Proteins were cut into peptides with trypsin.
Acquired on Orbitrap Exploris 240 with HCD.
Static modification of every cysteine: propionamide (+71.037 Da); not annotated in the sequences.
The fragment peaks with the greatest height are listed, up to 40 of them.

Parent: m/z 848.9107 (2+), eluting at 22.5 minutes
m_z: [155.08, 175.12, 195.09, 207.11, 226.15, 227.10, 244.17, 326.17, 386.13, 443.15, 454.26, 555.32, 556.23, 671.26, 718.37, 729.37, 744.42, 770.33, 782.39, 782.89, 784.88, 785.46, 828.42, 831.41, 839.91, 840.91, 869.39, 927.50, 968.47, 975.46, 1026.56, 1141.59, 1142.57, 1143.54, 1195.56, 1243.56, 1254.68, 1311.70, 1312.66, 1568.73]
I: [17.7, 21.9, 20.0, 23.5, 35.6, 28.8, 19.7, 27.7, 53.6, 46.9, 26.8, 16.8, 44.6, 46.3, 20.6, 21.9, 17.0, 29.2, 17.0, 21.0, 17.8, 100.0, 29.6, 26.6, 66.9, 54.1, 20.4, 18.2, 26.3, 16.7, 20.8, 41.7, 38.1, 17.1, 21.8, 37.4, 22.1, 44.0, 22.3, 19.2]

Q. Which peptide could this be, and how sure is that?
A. KPEVTCVVVDLGHDD, probability 99%

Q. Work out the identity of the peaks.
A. 195.09 = GH internal, 226.15 = b(2), 227.10 = PE internal, 326.17 = PEV internal, 386.13 = y(3), 443.15 = y(4), 454.26 = b(4), 555.32 = b(5), 556.23 = y(5), 671.26 = y(6), 729.37 = b(6), 770.33 = y(7), 782.39 = b(14)^2, 782.89 = b(14)^2 isotope, 784.88 = y(14)^2, 828.42 = b(7), 839.91 = parent-H2O^2, 869.39 = y(8), 927.50 = b(8), 968.47 = y(9), 1026.56 = b(9), 1141.59 = b(10), 1243.56 = y(11), 1254.68 = b(11), 1311.70 = b(12), 1568.73 = y(14)

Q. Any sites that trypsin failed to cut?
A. No.

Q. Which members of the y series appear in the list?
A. y3, y4, y5, y6, y7, y8, y9, y11 and y14.

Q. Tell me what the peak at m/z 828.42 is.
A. m/z 828.42 is b(7): the first 7 residues (KPEVTCV), charge 1+.